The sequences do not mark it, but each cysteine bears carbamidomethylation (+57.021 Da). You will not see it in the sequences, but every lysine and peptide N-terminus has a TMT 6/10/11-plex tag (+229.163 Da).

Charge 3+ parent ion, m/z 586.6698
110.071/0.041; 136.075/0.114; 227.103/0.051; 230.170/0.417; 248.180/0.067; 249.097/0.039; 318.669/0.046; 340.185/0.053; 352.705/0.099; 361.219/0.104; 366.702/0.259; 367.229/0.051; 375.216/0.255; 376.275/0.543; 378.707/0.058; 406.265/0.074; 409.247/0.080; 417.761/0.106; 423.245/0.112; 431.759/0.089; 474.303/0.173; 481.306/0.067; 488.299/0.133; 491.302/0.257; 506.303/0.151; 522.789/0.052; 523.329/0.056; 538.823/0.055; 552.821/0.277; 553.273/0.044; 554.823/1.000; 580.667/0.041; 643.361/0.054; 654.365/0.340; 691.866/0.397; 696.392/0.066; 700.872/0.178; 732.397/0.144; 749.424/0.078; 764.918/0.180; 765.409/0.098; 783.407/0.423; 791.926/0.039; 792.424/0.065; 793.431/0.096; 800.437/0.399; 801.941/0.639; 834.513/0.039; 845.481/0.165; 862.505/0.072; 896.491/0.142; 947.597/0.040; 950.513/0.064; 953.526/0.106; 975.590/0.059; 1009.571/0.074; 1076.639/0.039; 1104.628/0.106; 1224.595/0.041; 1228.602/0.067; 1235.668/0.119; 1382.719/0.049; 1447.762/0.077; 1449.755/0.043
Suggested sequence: HRPELIEYDK, 0.99
Modified residues: only the fixed ones
Elemental formula: C74[13C]8H130N18[15N]2O22
Cleavages seen: 8 of 9
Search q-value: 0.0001
Source protein: Actinin alpha 4 (ACTN4, A0ABI8AA22)
Position in protein: 318-327
Order not shown by the fragments: P3-E4
Peak assignments:
mz,ion
376.275,y(1)
491.302,y(2)
654.365,y(3)
783.407,y(4)
896.491,y(5)
1009.571,y(6)
1235.668,y(8)
696.392,y(9) 2+
367.229,b(1)
523.329,b(2)
749.424,b(4)
375.216,b(4) 2+
862.505,b(5)
431.759,b(5) 2+
975.590,b(6)
488.299,b(6) 2+
1104.628,b(7)
552.821,b(7) 2+
1382.719,b(9)
691.866,b(9) 2+
506.303,b(2)-NH3
732.397,b(4)-NH3
366.702,b(4)-NH3 2+
845.481,b(5)-NH3
423.245,b(5)-NH3 2+
834.513,a(5)
947.597,a(6)
1076.639,a(7)
580.667,precursor-H2O 3+
227.103,PE internal
340.185,PEL internal
110.071,Imm-H
136.075,Imm-Y
230.170,cleaved tag

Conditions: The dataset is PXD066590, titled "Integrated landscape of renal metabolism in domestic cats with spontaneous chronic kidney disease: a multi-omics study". In terms of species, the sample is from Felis catus. Experimental condition: material: kidney medulla. Cleavage enzyme: trypsin. Recorded on Orbitrap Fusion Lumos.